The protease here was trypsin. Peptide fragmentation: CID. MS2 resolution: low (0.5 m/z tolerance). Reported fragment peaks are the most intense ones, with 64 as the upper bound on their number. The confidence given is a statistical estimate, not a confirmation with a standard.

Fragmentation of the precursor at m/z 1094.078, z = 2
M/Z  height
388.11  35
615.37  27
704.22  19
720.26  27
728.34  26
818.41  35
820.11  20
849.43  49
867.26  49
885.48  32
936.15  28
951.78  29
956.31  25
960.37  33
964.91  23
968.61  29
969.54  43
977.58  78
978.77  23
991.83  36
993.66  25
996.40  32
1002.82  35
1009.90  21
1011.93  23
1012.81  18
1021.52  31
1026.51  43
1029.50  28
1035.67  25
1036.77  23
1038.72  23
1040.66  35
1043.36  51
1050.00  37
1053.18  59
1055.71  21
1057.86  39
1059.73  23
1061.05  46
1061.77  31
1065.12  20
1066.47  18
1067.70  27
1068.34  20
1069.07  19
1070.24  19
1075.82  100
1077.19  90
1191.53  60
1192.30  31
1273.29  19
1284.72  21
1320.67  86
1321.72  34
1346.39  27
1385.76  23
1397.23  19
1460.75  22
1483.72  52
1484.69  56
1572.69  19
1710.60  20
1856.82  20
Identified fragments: 388.11 = y(4)+ | 615.37 = y(6)+ | 728.34 = y(7)+ | 885.48 = b(9)-H2O+ | 969.54 = y(9)+ | 1284.72 = y(12)+ | 1346.39 = b(13)+ | 1385.76 = y(13)+ | 1572.69 = b(15)+
Peptide call: DVGQETTATDVTQILNLAVAK
Certainty: 0.90
Mods: none
Chemical formula: C93H159N25O35
Monoisotopic mass: 2186.1430 Da
Bond coverage: 7 of 20
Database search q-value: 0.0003
Stretches of unproven order: D1-A8, D10-T12, N16-L17, A18-K21